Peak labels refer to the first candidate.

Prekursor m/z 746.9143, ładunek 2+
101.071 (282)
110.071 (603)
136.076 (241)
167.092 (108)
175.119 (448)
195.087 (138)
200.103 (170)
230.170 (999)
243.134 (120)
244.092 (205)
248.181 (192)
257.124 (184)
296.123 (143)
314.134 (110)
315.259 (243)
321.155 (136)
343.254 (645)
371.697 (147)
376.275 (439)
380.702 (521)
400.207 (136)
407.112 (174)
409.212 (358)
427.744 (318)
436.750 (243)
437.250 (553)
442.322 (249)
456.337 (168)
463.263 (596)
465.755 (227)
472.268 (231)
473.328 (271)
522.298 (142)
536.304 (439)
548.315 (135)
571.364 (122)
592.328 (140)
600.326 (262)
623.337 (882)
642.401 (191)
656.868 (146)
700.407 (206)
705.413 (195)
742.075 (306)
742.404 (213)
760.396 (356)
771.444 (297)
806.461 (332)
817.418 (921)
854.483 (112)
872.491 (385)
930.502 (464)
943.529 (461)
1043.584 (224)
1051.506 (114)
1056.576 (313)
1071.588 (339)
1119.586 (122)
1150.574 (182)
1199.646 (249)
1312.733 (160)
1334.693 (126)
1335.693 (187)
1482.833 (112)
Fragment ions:
imm. Q: 101.071
imm. Y: 136.076
y1: 175.119
tag ion: 230.170
a1: 315.259
y2-NH3: 321.155
b1: 343.254
y3: 437.250
b2: 442.322
b3: 571.364
b4: 700.407
y8: 1051.506
b7: 1056.576
y9: 1150.574
First choice: [TMT6plex]-LVEEIQDVYR (prob. 99%)
PTMs: a TMT 6/10/11-plex tag on the N-terminus | Elemental formula: C64[13C]4H110N15[15N]O21 | Theoretical neutral mass: 1491.8136 Da | Error: +0.3 ppm | Backbone bonds with an ion: 6 of 9 | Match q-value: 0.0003 | Protein: DNA-directed RNA polymerase subunit beta' (rpoC, A0A6P1ZI03) | Location: 1221-1230 | Organism: Oceanidesulfovibrio marinus | Precursor neutral mass: 1491.814 Da | Order not fixed by the main ion series: I5-D7, V8-Y9

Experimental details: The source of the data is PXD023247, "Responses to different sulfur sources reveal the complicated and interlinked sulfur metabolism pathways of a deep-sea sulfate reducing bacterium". Species: Oceanidesulfovibrio marinus. Proteolytic enzyme: trypsin. Fragmentation by HCD; spectra measured on Q Exactive Plus.